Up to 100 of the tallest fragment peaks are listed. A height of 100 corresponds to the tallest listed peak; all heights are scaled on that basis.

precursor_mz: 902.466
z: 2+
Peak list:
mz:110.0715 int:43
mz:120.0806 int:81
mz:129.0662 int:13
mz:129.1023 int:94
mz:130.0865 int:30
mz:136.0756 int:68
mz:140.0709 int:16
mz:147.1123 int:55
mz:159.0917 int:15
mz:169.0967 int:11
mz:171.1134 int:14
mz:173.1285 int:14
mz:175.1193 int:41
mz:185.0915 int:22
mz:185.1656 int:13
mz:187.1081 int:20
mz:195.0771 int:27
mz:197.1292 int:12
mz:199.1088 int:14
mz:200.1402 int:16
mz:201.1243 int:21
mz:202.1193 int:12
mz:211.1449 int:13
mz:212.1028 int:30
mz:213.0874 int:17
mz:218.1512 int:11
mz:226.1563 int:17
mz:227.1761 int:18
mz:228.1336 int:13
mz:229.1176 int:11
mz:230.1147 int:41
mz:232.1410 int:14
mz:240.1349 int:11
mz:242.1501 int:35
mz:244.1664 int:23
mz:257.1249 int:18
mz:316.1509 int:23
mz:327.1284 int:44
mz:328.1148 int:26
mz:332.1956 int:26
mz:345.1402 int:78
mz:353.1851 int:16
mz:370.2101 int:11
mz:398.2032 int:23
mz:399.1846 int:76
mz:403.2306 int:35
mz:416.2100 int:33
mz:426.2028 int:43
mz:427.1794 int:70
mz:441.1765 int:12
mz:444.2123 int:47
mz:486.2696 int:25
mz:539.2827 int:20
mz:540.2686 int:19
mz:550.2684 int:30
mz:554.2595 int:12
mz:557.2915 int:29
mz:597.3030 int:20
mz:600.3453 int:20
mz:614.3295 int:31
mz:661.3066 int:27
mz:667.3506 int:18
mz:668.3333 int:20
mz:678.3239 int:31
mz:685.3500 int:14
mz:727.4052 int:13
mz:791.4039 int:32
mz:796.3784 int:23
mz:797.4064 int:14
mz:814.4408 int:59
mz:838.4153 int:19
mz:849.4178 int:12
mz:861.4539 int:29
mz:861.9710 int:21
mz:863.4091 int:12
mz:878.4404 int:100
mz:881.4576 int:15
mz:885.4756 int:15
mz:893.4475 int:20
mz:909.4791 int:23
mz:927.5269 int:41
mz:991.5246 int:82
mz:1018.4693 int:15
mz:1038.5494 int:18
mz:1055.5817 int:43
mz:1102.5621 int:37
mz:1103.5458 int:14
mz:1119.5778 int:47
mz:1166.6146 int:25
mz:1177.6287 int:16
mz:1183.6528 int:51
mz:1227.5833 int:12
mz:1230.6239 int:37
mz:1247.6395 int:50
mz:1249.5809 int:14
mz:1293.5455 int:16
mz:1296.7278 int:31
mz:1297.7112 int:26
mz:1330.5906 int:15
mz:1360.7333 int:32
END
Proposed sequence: QTDVLQQLSIQM(+15.99)ANAK
Reliability: secure
Modifications: oxidation on M12 | Calculated mass: 1802.9196 Da | Intensity explained: 61% | Bond coverage: 14 of 15 | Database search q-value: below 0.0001 | From protein: Cytoplasmic dynein 1 heavy chain 1 (DYNC1H1, Q14204) | Position in protein: 1850-1865 | Protein's organism: Homo sapiens | Observed mass: 1802.917 Da | Order taken from the database: Q1-T2
Annotated peaks: 129.1023 -> y1-H2O, 130.0865 -> y1-NH3, 147.1123 -> y1, 200.1402 -> y2-H2O, 201.1243 -> y2-NH3, 202.1193 -> a2, 212.1028 -> b2-H2O, 213.0874 -> b2-NH3, 218.1512 -> y2, 230.1147 -> b2, 242.1501 -> LQ internal, 257.1249 -> QQ internal, 316.1509 -> TDV internal, 327.1284 -> b3-H2O, 328.1148 -> b3-NH3, 332.1956 -> y3, 345.1402 -> b3, 370.2101 -> LQQ internal, 403.2306 -> y4, 426.2028 -> b4-H2O, 427.1794 -> b4-NH3, 444.2123 -> b4, 486.2696 -> y5-CH4SO, 539.2827 -> b5-H2O, 540.2686 -> b5-NH3, 550.2684 -> y5, 557.2915 -> b5, 614.3295 -> y6-CH4SO, 661.3066 -> y6-NH3, 667.3506 -> b6-H2O, 668.3333 -> b6-NH3, 678.3239 -> y6, 685.3500 -> b6, 727.4052 -> y7-CH4SO, 791.4039 -> y7, 796.3784 -> b7-NH3, 814.4408 -> y8-CH4SO, 878.4404 -> y8, 893.4475 -> p-H2O^2, 909.4791 -> b8-NH3, 927.5269 -> y9-CH4SO, 991.5246 -> y9, 1055.5817 -> y10-CH4SO, 1102.5621 -> y10-NH3, 1119.5778 -> y10, 1230.6239 -> y11-NH3, 1247.6395 -> y11, 1296.7278 -> y12-CH4SO, 1360.7333 -> y12

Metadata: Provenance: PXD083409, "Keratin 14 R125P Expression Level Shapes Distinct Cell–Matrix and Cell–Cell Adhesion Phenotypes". Sample origin: Homo sapiens. The sample: material: integrin adhesion complexes from keratinocytes; time: 72 h culture; extract: DTBP-crosslinked integrin adhesion complex isolation, in-gel trypsin digestion. The peptides result from digestion with trypsin. The measurements were made on Q Exactive HF.